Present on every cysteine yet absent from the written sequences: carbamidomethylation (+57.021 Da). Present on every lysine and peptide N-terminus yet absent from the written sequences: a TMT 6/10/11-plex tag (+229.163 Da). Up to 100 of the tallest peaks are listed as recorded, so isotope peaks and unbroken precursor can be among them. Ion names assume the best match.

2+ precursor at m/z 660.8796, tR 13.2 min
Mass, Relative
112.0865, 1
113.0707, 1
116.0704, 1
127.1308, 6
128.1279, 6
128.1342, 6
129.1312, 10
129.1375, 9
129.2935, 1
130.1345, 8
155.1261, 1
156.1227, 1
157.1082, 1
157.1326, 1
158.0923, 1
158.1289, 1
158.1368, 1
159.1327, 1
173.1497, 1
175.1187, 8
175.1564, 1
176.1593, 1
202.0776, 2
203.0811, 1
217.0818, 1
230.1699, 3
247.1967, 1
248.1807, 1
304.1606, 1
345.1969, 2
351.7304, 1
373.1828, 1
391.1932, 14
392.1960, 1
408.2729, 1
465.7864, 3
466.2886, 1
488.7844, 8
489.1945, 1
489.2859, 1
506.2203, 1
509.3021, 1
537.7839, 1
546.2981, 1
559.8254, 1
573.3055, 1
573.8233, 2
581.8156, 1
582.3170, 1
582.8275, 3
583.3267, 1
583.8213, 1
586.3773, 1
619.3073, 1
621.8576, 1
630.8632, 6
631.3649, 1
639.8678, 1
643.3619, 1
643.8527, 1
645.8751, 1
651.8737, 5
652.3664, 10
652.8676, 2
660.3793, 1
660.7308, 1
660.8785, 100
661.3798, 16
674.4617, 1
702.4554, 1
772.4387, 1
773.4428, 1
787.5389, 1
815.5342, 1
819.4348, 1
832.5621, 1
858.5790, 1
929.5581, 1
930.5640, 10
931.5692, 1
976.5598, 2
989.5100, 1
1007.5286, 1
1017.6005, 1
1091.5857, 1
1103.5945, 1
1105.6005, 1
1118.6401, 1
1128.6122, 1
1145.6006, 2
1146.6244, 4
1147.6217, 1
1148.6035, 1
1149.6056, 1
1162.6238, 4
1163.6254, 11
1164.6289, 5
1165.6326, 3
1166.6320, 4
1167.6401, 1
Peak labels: 175.12: y1 +R; 304.16: y2 +E; 391.19: y3 +S; 506.22: y4 +D; 619.31: y5 +I; 976.56: y6 +K; 488.78: y6^2; 345.20: b1 +D; 702.46: b2 +K; 815.53: b3 +I; 930.56: b4 +D; 465.79: b4^2; 1017.60: b5 +S; 509.30: b5^2; 573.82: b6^2 +E; 157.11: y1-H2O; 158.09: y1-NH3; 373.18: y3-H2O; 489.19: y4-NH3; 674.46: a2; 787.54: a3; 651.87: p-H2O^2; 652.37: p-NH3^2; 660.88: p^2; 217.08: internal SE; 586.38: internal KID; 112.09: immonium R-NH3; 230.17: intact tag; 127.13: reporter; 128.13: reporter; 128.13: reporter; 129.13: reporter; 129.14: reporter; 130.13: reporter; 392.20: y3 M+1; 466.29: b4^2 M+1; 489.29: y6^2 M+1; 652.87: p-NH3^2 M+1; 661.38: p^2 M+1; 931.57: b4 M+1
Assignment: DKIDSER (prob. 0.98)
Elemental formula: C50[13C]8H99N13[15N]2O19; Calculated mass: 1319.7451 Da; Precursor mass error: -0.3 ppm; Matched intensity: 77%; Backbone bonds with an ion: 6 of 6; From protein: Cytidylate kinase (cmk, A0AAD0YT19); Residues: 183-189; Observed mass: 1319.745 Da

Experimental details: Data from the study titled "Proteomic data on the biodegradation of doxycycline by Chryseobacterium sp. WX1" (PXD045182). Organism of origin: Chryseobacterium sp. P567. Conditions of this sample: strain: WX1; material: cells; time: 24 h; medium: doxycycline degradation medium. Proteins were subjected to digestion with trypsin. Mass spectrometer: Orbitrap Exploris 480. Fragmentation method: HCD.